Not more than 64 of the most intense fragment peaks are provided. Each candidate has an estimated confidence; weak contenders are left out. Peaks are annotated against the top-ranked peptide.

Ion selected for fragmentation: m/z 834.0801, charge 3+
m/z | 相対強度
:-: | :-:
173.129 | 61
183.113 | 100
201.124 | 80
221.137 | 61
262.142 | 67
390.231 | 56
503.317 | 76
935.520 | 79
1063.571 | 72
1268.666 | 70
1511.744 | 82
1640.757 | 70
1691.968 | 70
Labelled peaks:
173.129 a2
183.113 b2-H2O
201.124 b2
262.142 y2
390.231 y3
503.317 y4
935.520 y8
1063.571 y10
1511.744 y14
1640.757 y15
First choice: LSATSTWLEDEGFGATTVMLKDK [0.90]
Mods: none
Chemical formula: C110H174N26O38S
Calculated mass: 2499.2203 Da
Mass error: -0.7 ppm
Explained intensity: 79%
Cleavages seen: 8 of 22
Species: Mus musculus
Neutral mass: 2499.218 Da
Residues whose order the peaks leave open: L1-S2, A3-L8, D10-F13, G14-A15, T16-M19, D22-K23

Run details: The origin of the sample is Mus musculus. The digesting enzyme was trypsin. Fragment spectra were generated by HCD and measured on Orbitrap Exploris 480.